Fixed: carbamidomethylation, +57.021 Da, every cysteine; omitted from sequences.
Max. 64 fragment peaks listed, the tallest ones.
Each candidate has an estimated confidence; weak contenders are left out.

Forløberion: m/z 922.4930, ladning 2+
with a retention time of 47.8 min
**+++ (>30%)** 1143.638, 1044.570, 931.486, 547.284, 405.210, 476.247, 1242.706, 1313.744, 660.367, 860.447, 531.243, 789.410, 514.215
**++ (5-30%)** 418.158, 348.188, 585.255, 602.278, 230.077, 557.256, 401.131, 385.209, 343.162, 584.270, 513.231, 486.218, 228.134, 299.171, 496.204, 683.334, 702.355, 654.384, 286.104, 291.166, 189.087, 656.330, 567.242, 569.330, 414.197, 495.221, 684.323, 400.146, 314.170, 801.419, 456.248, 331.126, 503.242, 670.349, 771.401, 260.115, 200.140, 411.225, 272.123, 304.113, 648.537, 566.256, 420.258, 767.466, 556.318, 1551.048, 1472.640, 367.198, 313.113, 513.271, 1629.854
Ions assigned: 291.17 [y3 +GSK], 348.19 [y4 +G], 405.21 [y5 +G], 476.25 [y6 +A], 547.28 [y7 +A], 660.37 [y8 +L], 789.41 [y9 +E], 860.45 [y10 +A], 931.49 [y11 +A], 1044.57 [y12 +L], 1143.64 [y13 +V], 1242.71 [y14 +V], 1313.74 [y15 +A], 189.09 [b2 +ST], 304.11 [b3 +D], 418.16 [b4 +N], 531.24 [b5 +L], 602.28 [b6 +A], 771.40 [y9-H2O], 286.10 [b3-H2O], 400.15 [b4-H2O], 401.13 [b4-NH3], 513.23 [b5-H2O], 514.22 [b5-NH3], 584.27 [b6-H2O], 585.26 [b6-NH3], 683.33 [b7-H2O], 684.32 [b7-NH3], 503.24 [a5], 200.14 [NL-CO internal], 228.13 [NL internal], 230.08 [DN internal], 272.12 [AAE internal], 299.17 [NLA internal], 313.11 [TDN-H2O internal], 314.17 [AEL internal], 331.13 [TDN internal], 343.16 [DNL internal], 385.21 [LAAE internal], 414.20 [DNLA internal]
Proposed peptides:
1) STDNLAVVLAAELAAGGGSK: high, 99%
Molecular formula: C78H134N22O29; Calculated monoisotopic mass: 1842.9687 Da; Error: +1.5 ppm; Matched intensity: 82%; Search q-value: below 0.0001; Protein's organism: Flavobacterium johnsoniae

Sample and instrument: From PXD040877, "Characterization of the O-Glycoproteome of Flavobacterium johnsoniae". Organism(s): Flavobacterium johnsoniae UW101. Experimental condition: strain: UW101; extract: SDS-PAGE gel bands, trypsin digest. Digested with trypsin. Acquisition was done on Orbitrap Fusion Lumos.